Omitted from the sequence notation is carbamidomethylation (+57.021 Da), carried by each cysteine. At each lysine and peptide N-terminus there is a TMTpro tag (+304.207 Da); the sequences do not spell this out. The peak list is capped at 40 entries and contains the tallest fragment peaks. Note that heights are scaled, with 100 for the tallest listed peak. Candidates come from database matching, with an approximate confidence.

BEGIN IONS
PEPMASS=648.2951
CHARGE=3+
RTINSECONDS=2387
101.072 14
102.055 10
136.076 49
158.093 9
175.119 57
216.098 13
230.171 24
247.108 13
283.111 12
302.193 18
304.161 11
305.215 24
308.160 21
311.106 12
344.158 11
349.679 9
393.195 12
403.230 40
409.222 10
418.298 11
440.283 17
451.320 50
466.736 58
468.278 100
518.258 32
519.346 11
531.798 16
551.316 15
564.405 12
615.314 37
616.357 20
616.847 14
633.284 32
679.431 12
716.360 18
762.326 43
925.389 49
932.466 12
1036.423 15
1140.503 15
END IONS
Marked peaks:
101.072	imm(Q)
102.055	imm(E)
136.076	imm(Y)
158.093	y(1)-NH3
175.119	y(1)
216.098	int SQ
304.161	y(2)
305.215	cleaved tag
403.230	y(3)
440.283	a(1)
468.278	b(1)
518.258	y(4)
551.316	b(2)-CH4SO
615.314	b(2)
633.284	y(5)
716.360	b(3)
762.326	y(6)
925.389	y(7)
1036.423	y(8)-NH3
Ranking: {"YM(+15.99)TSSQYEDDVER": "99%"}
Modified residues: oxidation on M2; Monoisotopic mass: 1941.8587 Da; Error: +2.5 ppm; Matched intensity: 61%; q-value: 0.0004; Order not shown by the fragments: S4-Q6

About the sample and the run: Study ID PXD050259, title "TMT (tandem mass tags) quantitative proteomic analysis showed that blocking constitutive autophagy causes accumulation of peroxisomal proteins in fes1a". organism=Arabidopsis thaliana. Experimental condition: material: seedlings; medium: MS solid medium. The protein sample was treated with trypsin for digestion. Acquired on Q Exactive HF with HCD.